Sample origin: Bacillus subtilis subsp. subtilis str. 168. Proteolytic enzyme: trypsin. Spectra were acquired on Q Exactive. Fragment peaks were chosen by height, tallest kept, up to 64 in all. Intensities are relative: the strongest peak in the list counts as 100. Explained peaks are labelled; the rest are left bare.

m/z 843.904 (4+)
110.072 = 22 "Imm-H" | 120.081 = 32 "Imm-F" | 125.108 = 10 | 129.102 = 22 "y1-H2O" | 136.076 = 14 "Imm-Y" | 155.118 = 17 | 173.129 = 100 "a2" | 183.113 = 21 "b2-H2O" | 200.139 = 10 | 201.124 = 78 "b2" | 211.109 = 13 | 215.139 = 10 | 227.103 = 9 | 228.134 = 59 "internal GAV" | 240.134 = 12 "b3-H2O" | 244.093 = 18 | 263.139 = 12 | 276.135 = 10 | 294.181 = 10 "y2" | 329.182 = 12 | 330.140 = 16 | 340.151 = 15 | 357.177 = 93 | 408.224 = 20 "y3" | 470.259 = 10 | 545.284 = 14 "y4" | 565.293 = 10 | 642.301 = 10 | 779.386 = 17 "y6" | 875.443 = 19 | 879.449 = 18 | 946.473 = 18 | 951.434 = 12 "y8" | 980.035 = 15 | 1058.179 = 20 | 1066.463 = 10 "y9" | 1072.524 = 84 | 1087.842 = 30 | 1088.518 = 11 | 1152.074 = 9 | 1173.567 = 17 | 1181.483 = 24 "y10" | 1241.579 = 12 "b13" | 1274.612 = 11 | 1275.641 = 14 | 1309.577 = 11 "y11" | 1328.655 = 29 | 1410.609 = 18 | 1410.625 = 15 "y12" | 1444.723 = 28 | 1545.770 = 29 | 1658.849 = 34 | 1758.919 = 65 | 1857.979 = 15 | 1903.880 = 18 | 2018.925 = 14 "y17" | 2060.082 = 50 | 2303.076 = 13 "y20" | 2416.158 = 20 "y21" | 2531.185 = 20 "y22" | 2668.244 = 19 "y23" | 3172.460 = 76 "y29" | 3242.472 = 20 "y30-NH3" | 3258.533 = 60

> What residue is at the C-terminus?
It is lysine (K).

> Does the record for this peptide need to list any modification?
None to report.

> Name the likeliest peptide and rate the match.
LSGGGAVYHDLGNLNFSFITKDDGDSFHNFK
Reliability: very high, 99%
Alternative assignments: none close

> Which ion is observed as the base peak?
What appears at m/z 173.129 is a2, namely the first 2 residues (LS), charge 1+, minus CO.